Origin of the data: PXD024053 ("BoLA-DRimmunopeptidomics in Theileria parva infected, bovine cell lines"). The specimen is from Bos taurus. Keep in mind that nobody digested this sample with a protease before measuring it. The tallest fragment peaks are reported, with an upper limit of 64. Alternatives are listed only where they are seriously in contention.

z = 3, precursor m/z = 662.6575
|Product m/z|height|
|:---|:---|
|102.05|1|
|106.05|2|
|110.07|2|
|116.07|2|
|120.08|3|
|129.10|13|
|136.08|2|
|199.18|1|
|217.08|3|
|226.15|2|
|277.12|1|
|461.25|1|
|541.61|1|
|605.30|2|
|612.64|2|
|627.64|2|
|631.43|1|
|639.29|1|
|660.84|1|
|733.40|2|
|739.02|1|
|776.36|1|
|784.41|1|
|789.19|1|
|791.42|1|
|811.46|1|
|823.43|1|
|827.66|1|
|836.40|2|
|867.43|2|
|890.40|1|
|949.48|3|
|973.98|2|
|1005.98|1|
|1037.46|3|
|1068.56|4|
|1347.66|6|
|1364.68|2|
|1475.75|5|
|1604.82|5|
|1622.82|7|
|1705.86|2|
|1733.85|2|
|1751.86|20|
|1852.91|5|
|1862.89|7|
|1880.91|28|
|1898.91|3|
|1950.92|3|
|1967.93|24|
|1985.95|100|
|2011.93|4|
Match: EGRVYKCLFNHKFEES
Probability: 99%
Modifications: none
Molecular formula: C89H132N24O26S
Calculated mass: 1984.9465 Da
Mass error: +2.1 ppm
Bond coverage: 11 of 15
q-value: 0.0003
Protein match: Golgi apparatus protein 1 (GLG1, A0AAA9SE43)
Protein's organism: Bos taurus
Measured neutral mass: 1984.951 Da
Annotated peaks: 106.05 [y1] | 639.29 [y5] | 776.36 [y6] | 890.40 [y7] | 1037.46 [y8] | 605.30 [b5] | 733.40 [b6] | 836.40 [b7] | 949.48 [b8] | 1347.66 [b11] | 1475.75 [b12] | 1622.82 [b13] | 1751.86 [b14] | 1880.91 [b15] | 217.08 [y2-H2O] | 1604.82 [b13-H2O] | 1733.85 [b14-H2O] | 867.43 [b14-H2O++] | 1862.89 [b15-H2O] | 102.05 [a1] | 1852.91 [a15] | 1985.95 [p] | 110.07 [imm(H)] | 120.08 [imm(F)] | 136.08 [imm(Y)]